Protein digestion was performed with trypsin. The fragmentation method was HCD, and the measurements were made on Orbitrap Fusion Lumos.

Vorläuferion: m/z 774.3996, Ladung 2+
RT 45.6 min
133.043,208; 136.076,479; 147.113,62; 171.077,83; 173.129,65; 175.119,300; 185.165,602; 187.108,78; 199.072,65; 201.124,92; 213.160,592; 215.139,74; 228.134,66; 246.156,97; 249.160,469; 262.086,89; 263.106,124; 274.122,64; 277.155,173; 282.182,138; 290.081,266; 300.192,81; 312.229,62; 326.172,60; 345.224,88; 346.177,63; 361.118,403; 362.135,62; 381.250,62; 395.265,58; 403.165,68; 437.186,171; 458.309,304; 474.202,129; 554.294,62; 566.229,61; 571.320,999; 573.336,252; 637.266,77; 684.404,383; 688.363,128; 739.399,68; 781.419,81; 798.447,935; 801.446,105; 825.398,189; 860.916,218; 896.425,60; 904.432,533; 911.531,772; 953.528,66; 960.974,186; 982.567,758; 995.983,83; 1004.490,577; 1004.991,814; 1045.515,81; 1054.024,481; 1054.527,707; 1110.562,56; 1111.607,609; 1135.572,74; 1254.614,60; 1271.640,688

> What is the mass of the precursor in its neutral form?
(m/z − 1.00728) × 2 = 1546.785 Da.

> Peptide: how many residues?
13 amino acid residues.

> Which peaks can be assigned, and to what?
175.119 y1; 246.156 y2; 345.224 y3; 571.320 y5; 684.404 y6; 798.447 y7; 911.531 y8; 982.567 y9; 1111.607 y10; 1271.640 y11; 277.155 b2; 437.186 b3; 566.229 b4; 637.266 b5; 554.294 y5-17; 781.419 y7-17; 1254.614 y11-17; 249.160 a2; 228.134 int LN; 262.086 int C(+57.02)E-28; 274.122 int LC(+57.02); 290.081 int C(+57.02)E; 326.172 int PEV; 361.118 int C(+57.02)EA; 403.165 int LC(+57.02)E; 474.202 int LC(+57.02)EA; 133.043 imm C(cam); 136.076 imm Y

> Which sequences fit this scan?
YLC(+57.02)EALNLPEVAR
Confidence: near certain

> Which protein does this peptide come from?
UDP-glucose 6-dehydrogenase (UGDH, O60701), residues 286 to 298.

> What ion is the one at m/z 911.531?
The ion y8 accounts for m/z 911.531: the last 8 residues (LNLPEVAR), charge 1+.

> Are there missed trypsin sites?
No.